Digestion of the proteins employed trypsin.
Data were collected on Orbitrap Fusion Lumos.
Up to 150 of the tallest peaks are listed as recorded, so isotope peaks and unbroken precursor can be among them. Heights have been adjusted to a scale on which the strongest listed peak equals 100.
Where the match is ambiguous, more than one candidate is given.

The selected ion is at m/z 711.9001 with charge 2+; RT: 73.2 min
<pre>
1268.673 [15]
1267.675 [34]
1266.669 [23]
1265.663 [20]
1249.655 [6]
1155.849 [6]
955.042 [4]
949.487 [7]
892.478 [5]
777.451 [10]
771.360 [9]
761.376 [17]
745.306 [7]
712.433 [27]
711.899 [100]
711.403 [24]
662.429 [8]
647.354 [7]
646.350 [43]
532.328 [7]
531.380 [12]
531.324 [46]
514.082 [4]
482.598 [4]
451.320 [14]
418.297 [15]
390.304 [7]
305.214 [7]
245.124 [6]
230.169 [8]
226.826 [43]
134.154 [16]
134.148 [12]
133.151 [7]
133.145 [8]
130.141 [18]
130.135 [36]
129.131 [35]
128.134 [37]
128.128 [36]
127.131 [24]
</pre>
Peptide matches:
  [TMTpro]-LLMN[Deamidated]DGLVSR: 0.99
Monoisotopic mass: 1421.7873 Da; Mass error: -1.2 ppm; Backbone bonds with an ion: 6 of 9; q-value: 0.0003; Measured neutral mass: 1421.786 Da
Peak assignments:
m/z 127.13: reporter ion
m/z 128.13: reporter ion
m/z 128.13: reporter ion
m/z 129.13: reporter ion
m/z 130.14: reporter ion
m/z 130.14: reporter ion
m/z 133.15: reporter ion
m/z 133.15: reporter ion
m/z 134.15: reporter ion
m/z 134.15: reporter ion
m/z 245.12: y2-NH3
m/z 305.21: cleaved tag
m/z 390.30: a1
m/z 418.30: b1
m/z 531.32: y5
m/z 531.38: b2
m/z 532.33: y5 M+1
m/z 646.35: y6
m/z 647.35: y6 M+1
m/z 662.43: b3
m/z 711.90: precursor++
m/z 761.38: y7
m/z 777.45: b4
m/z 892.48: b5
m/z 949.49: b6